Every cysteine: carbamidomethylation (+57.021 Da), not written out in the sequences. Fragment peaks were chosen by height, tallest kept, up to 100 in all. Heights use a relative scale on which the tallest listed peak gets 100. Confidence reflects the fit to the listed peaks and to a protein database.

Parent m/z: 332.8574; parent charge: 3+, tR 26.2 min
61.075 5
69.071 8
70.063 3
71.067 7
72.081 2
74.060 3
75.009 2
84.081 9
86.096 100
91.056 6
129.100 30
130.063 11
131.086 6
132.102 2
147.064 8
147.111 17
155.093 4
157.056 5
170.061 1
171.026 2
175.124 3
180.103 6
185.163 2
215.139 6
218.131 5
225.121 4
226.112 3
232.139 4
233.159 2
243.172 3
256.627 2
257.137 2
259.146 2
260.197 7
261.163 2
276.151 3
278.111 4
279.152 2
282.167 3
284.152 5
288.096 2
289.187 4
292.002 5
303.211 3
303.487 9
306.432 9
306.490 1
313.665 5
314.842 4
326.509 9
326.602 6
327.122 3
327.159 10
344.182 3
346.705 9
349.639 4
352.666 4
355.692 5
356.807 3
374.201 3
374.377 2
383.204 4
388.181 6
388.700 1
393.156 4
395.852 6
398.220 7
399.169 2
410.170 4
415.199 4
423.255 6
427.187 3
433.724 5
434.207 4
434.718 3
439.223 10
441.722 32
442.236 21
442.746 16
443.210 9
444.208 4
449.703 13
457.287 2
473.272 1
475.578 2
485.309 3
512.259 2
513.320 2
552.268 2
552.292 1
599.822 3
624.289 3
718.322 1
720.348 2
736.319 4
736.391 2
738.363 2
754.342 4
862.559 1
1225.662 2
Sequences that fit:
- IFHNPQIK, probability 90%
PTMs: none
Molecular formula: C47H73N13O11
Calculated monoisotopic mass: 995.5553 Da
Precursor mass error: -4.9 ppm
Intensity explained: 30%
Cleavages seen: 6 of 7
Precursor neutral mass: 995.550 Da
Ion assignments: 70.06 imm(P); 74.06 y1++; 84.08 imm(K-NH3); 86.10 imm(L/I); 147.11 y1; 243.17 y2-NH3; 260.20 y2; 261.16 b2; 398.22 b3; 433.72 y7-NH3++; 442.24 y7++; 485.31 y4; 512.26 b4; 720.35 b6-NH3

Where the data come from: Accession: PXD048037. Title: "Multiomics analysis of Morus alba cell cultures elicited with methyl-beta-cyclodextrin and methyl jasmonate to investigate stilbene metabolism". The origin of the sample is Morus alba. Digest: trypsin. Instrument: 6550 iFunnel Q-TOF LC/MS (fragmentation by CID).